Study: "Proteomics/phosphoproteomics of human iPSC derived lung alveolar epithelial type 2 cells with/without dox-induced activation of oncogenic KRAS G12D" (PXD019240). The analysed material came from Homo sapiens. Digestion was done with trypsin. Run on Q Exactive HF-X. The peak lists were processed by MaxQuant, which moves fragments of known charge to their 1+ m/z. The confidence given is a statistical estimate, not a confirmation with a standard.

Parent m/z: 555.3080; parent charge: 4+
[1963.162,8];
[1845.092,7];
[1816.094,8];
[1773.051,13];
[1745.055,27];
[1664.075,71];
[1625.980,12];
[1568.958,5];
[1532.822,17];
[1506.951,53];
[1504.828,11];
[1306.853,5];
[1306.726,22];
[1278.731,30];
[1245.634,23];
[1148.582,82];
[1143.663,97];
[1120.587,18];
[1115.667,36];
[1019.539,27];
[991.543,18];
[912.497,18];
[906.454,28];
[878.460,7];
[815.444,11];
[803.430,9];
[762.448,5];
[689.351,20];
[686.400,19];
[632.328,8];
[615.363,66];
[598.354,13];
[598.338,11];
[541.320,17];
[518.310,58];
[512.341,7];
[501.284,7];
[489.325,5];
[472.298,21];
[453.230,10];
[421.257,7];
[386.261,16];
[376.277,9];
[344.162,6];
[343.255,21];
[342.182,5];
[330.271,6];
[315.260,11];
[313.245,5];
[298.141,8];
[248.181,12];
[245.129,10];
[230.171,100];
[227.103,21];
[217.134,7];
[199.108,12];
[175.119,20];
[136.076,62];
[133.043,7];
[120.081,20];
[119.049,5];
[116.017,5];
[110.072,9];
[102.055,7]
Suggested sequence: (+229.16)-IEC(+57.02)GPK(+229.16)YPEAPPFVR - 99%
Share of listed intensity explained: 55%
Bonds covered: 12 of 14
Protein match: Ubiquitin-conjugating enzyme E2 variant 1 (UBE2V1, Q13404)
Residues: 69-83
Precursor neutral mass: 2217.203 Da
Residues the ladder does not order: P5-K6, F13-V14
Fragment assignments:
230.171	intact tag
1143.663	b6
615.363	y5
136.076	Y immonium
518.310	y4
1115.667	a6
1278.731	a7
1306.726	b7
343.255	b1
472.298	b2
689.351	b4
175.119	y1
120.081	F immonium
686.400	y6
912.497	y8
1532.822	b9
815.444	y7
1504.828	a9
315.260	a1
598.338	y5-NH3
632.328	b3
298.141	internal PEA
512.341	internal GPK(+229.16)
133.043	C(cam) immonium
102.055	E immonium
501.284	y4-NH3
421.257	y3
342.182	internal PPF